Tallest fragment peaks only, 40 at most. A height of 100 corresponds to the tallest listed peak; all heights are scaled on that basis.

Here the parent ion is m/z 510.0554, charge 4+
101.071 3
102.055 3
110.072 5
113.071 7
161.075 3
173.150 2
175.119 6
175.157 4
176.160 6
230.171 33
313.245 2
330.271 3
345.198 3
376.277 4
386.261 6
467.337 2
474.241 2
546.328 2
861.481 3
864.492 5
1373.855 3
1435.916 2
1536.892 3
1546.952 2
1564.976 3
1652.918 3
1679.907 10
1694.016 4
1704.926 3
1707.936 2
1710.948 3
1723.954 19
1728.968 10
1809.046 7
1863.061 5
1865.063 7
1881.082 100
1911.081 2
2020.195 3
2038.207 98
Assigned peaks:
101.071,Imm-Q
102.055,Imm-E
230.171,cleaved tag
345.198,b1
376.277,y1
474.241,b2
1435.916,y6
1546.952,y7-NH3
ID: [TMT6plex]-DEQSEEK[TMT6plex]K[TMT6plex]K[TMT6plex]
Match probability: 90%
Alternatives: none close
Modifications: a TMT 6/10/11-plex tag on the N-terminus, a TMT 6/10/11-plex tag on K7, a TMT 6/10/11-plex tag on K8 and a TMT 6/10/11-plex tag on K9 | Calculated monoisotopic mass: 2036.1925 Da | Explained intensity: 13% | Backbone bonds with an ion: 4 of 8 | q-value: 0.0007 | Protein's organism: Homo sapiens | Observed mass: 2036.192 Da | Stretches of unproven order: S4-K8

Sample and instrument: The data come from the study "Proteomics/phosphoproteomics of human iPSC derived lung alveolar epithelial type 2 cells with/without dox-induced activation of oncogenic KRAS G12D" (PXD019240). Species sampled: Homo sapiens. The sample: strain: iPSC line with NKX2-1 GFP and SFTPC tdTomato reporters; material: iPSC-derived alveolar epithelial type 2 cells; genotype: doxycycline-inducible KRAS G12D in AAVS1; extract: whole proteome; tmt mix: doxycycline vs vehicle. Protease for the digest: trypsin. MS instrument: Q Exactive HF-X. These are deconvoluted peaks, so an ion of higher charge, the precursor included, can appear at its 1+ m/z.